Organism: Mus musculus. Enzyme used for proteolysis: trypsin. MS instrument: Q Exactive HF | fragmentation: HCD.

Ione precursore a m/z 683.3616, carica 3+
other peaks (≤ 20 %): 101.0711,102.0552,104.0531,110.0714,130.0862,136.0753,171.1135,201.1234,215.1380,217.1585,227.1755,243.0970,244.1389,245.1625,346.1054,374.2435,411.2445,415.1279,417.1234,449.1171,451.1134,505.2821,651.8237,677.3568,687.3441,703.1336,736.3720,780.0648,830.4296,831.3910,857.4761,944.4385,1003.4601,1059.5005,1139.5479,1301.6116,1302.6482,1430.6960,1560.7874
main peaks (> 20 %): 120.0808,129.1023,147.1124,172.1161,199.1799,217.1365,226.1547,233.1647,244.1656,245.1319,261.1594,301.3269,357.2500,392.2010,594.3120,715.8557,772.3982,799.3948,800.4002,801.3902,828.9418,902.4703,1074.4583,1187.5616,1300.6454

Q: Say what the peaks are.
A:
101.0711 Imm-Q
104.0531 Imm-M
120.0808 Imm-F
129.1023 y1-H2O
130.0862 y1-NH3
147.1124 y1
171.1135 int(LG)
199.1799 int(LL-CO)
215.1380 int(IT)
217.1365 a2
226.1547 y2-H2O
227.1755 int(LL)
233.1647 int(LF-CO)
244.1656 y2
245.1319 b2
261.1594 int(LF)
357.2500 y3
374.2435 int(LFL)
392.2010 b3
505.2821 b4
594.3120 y11++
651.8237 y12++
677.3568 precursor-H2O+++
687.3441 y13++
715.8557 y14++
772.3982 y15++
828.9418 y16++
857.4761 y7
902.4703 y17++
1302.6482 y12
1430.6960 y14

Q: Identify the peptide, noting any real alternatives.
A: MLFLLGADGGCITRQDLPK (0.99)

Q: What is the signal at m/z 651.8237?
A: The ion observed at m/z 651.8237 is y12++. It represents the last 12 residues (DGGCITRQDLPK), charge 2+.